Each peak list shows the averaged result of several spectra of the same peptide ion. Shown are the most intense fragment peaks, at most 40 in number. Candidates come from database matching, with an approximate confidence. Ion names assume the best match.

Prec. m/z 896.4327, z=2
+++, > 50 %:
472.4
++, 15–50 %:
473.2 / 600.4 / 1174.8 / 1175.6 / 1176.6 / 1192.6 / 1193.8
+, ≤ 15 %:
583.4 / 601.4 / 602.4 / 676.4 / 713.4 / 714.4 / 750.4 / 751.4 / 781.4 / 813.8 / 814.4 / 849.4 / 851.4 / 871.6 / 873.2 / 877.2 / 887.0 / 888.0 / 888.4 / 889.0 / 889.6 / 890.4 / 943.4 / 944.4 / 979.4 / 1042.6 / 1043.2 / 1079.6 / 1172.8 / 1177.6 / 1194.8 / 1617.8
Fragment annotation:
m/z 600.4: y5
m/z 713.4: y6
m/z 814.4: y7
m/z 943.4: y8
m/z 1042.6: y9
m/z 750.4: b6
m/z 849.4: b7
m/z 1079.6: b9
m/z 1192.6: b10
m/z 1617.8: b14
m/z 583.4: y5-17
m/z 472.4: y4 or y8^2+
m/z 888.4: precursor-17^2+
m/z 601.4: y5 isotope
m/z 944.4: y8 isotope
Candidate: [Acetyl]-MESFNVVETLQPAER (confidence 99%)
Source protein: Very-long-chain 3-oxoacyl-CoA reductase-A (hsd17b12a, Q6P3L6) | Species: Danio rerio

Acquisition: The material is from Danio rerio. Peptide fragmentation: CID. Fragments were measured at unit resolution, so match them within 0.5 m/z.